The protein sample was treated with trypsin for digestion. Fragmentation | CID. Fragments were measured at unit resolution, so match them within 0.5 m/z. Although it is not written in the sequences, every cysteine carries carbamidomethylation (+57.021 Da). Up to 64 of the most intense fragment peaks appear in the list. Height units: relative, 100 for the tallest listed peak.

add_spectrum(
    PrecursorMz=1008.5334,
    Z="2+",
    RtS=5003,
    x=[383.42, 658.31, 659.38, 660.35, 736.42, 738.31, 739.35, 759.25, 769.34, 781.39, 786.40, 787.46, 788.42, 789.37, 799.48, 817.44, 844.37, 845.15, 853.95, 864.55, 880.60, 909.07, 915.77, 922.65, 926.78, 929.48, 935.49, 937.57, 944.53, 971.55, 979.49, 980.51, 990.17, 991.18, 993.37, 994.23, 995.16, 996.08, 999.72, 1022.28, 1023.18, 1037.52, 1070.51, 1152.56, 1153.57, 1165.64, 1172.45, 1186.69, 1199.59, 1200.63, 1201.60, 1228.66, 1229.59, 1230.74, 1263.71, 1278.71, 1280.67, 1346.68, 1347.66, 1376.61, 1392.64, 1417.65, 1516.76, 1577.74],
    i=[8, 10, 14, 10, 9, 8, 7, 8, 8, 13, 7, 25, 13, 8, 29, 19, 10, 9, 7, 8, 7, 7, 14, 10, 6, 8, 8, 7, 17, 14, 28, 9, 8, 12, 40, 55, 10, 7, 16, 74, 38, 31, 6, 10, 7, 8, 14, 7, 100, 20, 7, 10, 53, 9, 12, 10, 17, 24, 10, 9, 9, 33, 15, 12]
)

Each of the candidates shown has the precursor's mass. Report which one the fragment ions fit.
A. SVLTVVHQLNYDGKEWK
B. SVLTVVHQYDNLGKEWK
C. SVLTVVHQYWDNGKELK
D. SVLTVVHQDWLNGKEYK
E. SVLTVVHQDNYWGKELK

Choice D (SVLTVVHQDWLNGKEYK).

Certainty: 0.99
Annotated peaks:
1417.65 → y11+
1037.52 → y8+
979.49 → b9+
1280.67 → y10+
999.72 → prec-H2O++
1516.76 → y12+
1577.74 → b14+
1152.56 → y9+
1278.71 → b11+
736.42 → b7+
1392.64 → b12+
980.51 → b9+ M+1
1165.64 → b10+
864.55 → b8+
738.31 → y6+
935.49 → b16++
1153.57 → y9+ M+1
853.95 → b15++